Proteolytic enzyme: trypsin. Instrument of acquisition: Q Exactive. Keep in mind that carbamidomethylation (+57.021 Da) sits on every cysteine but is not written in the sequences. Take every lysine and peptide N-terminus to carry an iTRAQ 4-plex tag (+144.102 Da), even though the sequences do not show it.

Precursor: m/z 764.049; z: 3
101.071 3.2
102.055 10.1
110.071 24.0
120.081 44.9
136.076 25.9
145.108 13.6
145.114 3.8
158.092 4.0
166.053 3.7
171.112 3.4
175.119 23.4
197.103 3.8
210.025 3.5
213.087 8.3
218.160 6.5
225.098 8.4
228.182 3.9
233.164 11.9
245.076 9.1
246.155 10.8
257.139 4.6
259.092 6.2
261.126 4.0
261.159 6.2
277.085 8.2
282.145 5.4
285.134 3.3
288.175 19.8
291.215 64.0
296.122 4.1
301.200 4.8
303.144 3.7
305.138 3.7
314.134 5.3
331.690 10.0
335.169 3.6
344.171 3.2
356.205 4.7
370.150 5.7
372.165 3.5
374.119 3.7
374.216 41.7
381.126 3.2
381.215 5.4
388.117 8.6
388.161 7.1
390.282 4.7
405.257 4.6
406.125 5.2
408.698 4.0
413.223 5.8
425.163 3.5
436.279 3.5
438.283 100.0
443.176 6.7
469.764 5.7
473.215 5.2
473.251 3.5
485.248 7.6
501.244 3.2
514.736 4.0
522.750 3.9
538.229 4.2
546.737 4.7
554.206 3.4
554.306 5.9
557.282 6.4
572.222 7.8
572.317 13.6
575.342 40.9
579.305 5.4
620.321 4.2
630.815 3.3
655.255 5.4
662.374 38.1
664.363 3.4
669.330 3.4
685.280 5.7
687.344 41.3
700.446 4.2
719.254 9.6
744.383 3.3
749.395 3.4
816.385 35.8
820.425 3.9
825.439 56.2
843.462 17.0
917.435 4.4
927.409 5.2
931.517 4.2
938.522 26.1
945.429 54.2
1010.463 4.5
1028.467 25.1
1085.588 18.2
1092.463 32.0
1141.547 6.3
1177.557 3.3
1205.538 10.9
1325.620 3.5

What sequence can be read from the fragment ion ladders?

Charge 3+ and m/z 764.049 put the neutral mass of the precursor at 2289.125 Da.

y ions, from the C-terminus, starting at water plus a proton (19.018):
y1 291.215: +272.197 = K(+144.10)
y2 438.283: +147.068 = F
y3 575.342: +137.059 = H
y4 662.374: +87.032 = S
y5 825.439: +163.065 = Y
y6 938.522: +113.083 = L/I
y7 1085.588: +147.066 = F
Taking the last y ion from MH+ leaves 1204.54 = a gap (residues unknown)

b ladder as read from the N-terminus, with a proton (1.007) as the base:
b1 246.155: +245.148 = T with the terminal +144.10
b2 374.216: +128.061 = Q
b4 572.317: +198.101 = a gap, perhaps P + T
b5 687.344: +115.027 = D
b6 816.385: +129.041 = E
b7 945.429: +129.044 = E
b8 1092.463: +147.034 = M(+15.99)
b9 1205.538: +113.075 = L/I

The steps fix TQ[198.101]DEEM(+15.99)LFLYSHFK, where a mass stands for residues that they leave open. Each L may be isoleucine.

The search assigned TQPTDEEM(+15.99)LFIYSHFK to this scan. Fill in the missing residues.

198.101: PT, 198.100 by calculation
The whole peptide comes to 2289.123 Da, against 2289.125 measured.

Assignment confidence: 99%
Matched peaks: y1 (291.215); y2 (438.283); y3 (575.342); y3^2 (288.175); y4 (662.374); y4^2 (331.690); y5 (825.439); y5^2 (413.223); y6 (938.522); y6^2 (469.764); y7 (1085.588); b1 (246.155); b2 (374.216); b4 (572.317); b5 (687.344); b6 (816.385); b7 (945.429); b8 (1092.463); b9 (1205.538); b2-18 (356.205); b4-18 (554.306); b5-18 (669.330); b7-18 (927.409); b8-64 (1028.467); b9-64 (1141.547); a1 (218.160); a7 (917.435); a9 (1177.557); int SH-28 (197.103); int SH (225.098); int LF-28 (233.164); int DE (245.076); int HF-28 (257.139); int EE (259.092); int M(+15.99)L (261.126); int LF (261.159); int EM(+15.99) (277.085); int HF (285.134); int PTD-18 (296.122); int PTD (314.134); int YSH-18 (370.150); int SHF (372.165); int DEE (374.119); int EEM(+15.99)-18 (388.117); int YSH (388.161); int EEM(+15.99) (406.125); int PTDE (443.176); int IYSH (501.244); int PTDEE (572.222); int PTDEEM(+15.99) (719.254); immonium Q (101.071); immonium E (102.055); immonium H (110.071); immonium F (120.081); immonium Y (136.076); whole tag (145.108)